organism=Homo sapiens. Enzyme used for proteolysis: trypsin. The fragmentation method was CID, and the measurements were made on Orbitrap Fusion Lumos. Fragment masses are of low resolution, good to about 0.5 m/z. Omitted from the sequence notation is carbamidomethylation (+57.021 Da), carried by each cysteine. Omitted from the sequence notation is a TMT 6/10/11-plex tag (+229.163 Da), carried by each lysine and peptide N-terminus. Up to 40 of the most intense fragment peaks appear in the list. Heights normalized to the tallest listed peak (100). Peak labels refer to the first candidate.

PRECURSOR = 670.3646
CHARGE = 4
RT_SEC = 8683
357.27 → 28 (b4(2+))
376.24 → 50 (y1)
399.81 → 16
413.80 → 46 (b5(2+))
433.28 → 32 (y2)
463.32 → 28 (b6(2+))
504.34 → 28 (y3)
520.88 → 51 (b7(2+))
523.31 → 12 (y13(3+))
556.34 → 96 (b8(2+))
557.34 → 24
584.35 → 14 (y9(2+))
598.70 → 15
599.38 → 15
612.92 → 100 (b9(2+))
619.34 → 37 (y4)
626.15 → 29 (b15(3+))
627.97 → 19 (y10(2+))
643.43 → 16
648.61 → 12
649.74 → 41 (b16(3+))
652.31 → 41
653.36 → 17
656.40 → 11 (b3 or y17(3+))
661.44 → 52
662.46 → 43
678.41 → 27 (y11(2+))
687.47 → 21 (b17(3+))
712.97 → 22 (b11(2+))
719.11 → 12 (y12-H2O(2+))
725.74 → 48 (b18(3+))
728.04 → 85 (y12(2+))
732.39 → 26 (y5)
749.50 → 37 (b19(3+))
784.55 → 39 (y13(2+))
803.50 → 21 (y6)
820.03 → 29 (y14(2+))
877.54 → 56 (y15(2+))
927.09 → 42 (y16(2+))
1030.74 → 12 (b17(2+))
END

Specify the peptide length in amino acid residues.
21 amino acid residues.

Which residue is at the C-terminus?
It is lysine (K).

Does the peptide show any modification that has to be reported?
The answer is no.

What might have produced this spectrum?
ECHGLVDALVTSINHALDAGK (confidence 0.99)

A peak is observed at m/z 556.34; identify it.
The ion observed at m/z 556.34 is b8(2+). It represents the first 8 residues (ECHGLVDA), charge 2+.

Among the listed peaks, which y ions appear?
y1, y2, y3, y4, y5, y6, y9, y10, y11, y12, y13, y14, y15 and y16.

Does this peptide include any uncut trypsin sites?
No site was missed.